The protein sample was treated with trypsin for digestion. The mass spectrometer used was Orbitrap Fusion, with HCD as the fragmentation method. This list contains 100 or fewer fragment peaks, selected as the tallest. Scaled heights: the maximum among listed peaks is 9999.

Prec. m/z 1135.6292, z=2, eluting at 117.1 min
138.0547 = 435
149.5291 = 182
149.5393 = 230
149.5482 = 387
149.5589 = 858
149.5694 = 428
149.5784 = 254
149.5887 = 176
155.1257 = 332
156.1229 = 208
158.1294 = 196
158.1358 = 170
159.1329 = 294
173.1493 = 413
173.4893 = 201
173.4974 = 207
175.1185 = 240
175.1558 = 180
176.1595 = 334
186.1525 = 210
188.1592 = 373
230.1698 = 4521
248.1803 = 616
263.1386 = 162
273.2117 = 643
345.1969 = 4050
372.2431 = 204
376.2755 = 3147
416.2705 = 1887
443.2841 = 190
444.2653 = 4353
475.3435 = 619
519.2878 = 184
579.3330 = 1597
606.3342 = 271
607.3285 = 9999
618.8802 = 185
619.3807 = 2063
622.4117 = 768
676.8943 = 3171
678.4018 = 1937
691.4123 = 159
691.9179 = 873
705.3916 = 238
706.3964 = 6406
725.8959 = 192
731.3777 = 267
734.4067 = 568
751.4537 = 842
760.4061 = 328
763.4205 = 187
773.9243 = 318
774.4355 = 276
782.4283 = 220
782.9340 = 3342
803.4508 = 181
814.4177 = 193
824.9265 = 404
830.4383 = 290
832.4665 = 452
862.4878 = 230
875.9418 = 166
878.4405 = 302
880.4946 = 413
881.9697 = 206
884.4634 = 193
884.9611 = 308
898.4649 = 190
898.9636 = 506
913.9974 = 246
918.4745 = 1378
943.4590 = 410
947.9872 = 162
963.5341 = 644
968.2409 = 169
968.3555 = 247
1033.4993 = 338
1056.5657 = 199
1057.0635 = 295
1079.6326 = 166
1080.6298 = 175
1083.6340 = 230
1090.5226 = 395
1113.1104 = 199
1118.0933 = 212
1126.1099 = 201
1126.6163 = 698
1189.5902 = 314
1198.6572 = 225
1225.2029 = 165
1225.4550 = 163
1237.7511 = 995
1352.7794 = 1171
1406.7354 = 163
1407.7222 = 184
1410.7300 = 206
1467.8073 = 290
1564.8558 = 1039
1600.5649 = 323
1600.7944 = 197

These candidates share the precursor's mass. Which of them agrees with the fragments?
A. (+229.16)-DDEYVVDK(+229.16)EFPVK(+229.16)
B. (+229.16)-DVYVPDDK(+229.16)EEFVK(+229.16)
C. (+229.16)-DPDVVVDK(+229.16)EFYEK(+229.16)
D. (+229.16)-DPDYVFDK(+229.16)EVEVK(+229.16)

Choice B ((+229.16)-DVYVPDDK(+229.16)EEFVK(+229.16)). Match counts for b and y ions: 6 for A, 27 for B, 4 for C and 6 for D.

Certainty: almost certain
Explained peaks:
607.3285: b3
706.3964: b4
230.1698: tag ion
444.2653: b2
345.1969: b1
782.9340: y9^2+
676.8943: y7^2+
376.2755: y1
619.3807: y6^2+
678.4018: a4
416.2705: a2
579.3330: a3
918.4745: b6
1352.7794: y7
1564.8558: y9
1237.7511: y6
751.4537: y4
622.4117: y3
1126.6163: prec-H2O^2+
963.5341: y12^2+
475.3435: y2
734.4067: y8^2+
832.4665: y10^2+
880.4946: y5
943.4590: int. PDDK(+229.16)EE
824.9265: b10^2+
1033.4993: b7
760.4061: b9^2+
773.9243: y9-H2O^2+
1467.8073: y8
731.3777: int. DK(+229.16)EE
913.9974: y11^2+
862.4878: y5-H2O
814.4177: int. PDDK(+229.16)E
725.8959: y8-NH3^2+
898.4649: b11^2+
763.4205: int. K(+229.16)EEF
803.4508: b5
263.1386: int. VY
947.9872: b12^2+